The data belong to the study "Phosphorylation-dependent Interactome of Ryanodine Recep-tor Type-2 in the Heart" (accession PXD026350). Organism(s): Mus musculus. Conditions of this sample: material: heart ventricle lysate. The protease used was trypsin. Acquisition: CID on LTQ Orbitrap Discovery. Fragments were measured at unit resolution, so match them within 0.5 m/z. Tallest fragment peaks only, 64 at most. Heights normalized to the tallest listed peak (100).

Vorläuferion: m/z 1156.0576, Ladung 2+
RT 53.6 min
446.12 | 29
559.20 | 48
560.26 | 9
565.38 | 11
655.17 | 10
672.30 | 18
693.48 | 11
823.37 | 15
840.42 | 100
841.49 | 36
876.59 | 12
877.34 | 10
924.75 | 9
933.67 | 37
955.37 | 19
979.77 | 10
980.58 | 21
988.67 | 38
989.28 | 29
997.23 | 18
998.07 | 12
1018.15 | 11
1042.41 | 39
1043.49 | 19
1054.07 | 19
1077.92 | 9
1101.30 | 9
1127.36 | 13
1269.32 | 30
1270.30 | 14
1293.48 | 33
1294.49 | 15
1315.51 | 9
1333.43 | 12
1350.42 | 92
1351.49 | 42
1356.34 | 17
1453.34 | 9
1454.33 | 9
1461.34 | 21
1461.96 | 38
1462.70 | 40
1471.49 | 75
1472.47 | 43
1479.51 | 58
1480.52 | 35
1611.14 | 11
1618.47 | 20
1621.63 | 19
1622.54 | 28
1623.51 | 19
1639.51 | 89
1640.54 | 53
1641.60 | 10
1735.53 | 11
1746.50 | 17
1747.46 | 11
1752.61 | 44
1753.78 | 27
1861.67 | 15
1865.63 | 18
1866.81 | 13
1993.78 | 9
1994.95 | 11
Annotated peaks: y6+ at 840.42 | y7+ +D at 955.37 | y8+ +S at 1042.41 | y10+ +HN at 1293.48 | y11+ +G at 1350.42 | y12+ +E at 1479.51 | y13+ +C[+57.0215] at 1639.51 | y14+ +L at 1752.61 | y15+ +L at 1865.63 | y15++ at 933.67 | y16+ +Q at 1993.78 | y16++ at 997.23 | y17++ +L at 1054.07 | b3+ +[+57.0215]-FLQ at 446.12 | b4+ +L at 559.20 | b5+ +L at 672.30 | b10+ at 1269.32 | b12+ +SD at 1471.49 | b13+ +F at 1618.47 | b14+ +Q at 1746.50 | y6-NH3+ at 823.37 | y11-NH3+ at 1333.43 | y13-H2O+ at 1621.63 | y13-NH3+ at 1622.54 | y14-NH3+ at 1735.53 | b5-NH3+ at 655.17 | b4+ iso1 at 560.26 | y6+ iso1 at 841.49 | y8+ iso1 at 1043.49 | b10+ iso1 at 1270.30 | y10+ iso1 at 1294.49 | y11+ iso1 at 1351.49 | b12+ iso1 at 1472.47 | y12+ iso1 at 1480.52 | y13-NH3+ iso1 at 1623.51 | y13+ iso1 at 1640.54 | b14+ iso1 at 1747.46 | y14+ iso1 at 1753.78 | y15+ iso1 at 1866.81 | y16+ iso1 at 1994.95
Candidates, best first: {"[+57.0215]-FLQLLC[+57.0215]EGHNSDFQNYLR": "highly likely"}
Formula: C102H151N29O31S; Monoisotopic mass: 2310.0852 Da; Bonds covered: 13 of 17